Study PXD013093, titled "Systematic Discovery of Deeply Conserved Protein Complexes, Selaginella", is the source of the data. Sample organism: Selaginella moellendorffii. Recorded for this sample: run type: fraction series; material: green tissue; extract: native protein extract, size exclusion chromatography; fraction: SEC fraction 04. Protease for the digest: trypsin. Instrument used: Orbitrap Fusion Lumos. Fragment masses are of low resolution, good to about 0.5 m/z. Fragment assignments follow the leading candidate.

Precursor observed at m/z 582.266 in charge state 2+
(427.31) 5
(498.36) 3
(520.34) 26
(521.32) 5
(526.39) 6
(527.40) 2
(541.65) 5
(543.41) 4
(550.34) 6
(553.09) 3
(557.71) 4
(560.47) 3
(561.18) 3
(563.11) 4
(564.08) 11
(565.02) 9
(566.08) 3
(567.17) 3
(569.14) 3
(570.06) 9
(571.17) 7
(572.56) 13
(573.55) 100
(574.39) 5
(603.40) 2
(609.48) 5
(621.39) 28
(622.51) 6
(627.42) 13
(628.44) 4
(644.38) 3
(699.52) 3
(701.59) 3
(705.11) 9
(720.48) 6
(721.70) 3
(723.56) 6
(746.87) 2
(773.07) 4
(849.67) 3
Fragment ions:
427.31: b4-NH3
520.34: y4
521.32: y4 iso1
526.39: b5-NH3
527.40: b5-NH3 iso1
543.41: b5
573.55: parent-H2O++
603.40: y5-H2O
621.39: y5
622.51: y5 iso1
627.42: b6-NH3
628.44: b6-NH3 iso1
644.38: b6
720.48: y6
Putative peptide: QGEEVTPEM[Oxidation]K, probability 0.90
Modifications: oxidation on M9
Formula: C47H78N12O20S
Intensity explained: 62%
Bond coverage: 3 of 9
Measured neutral mass: 1162.517 Da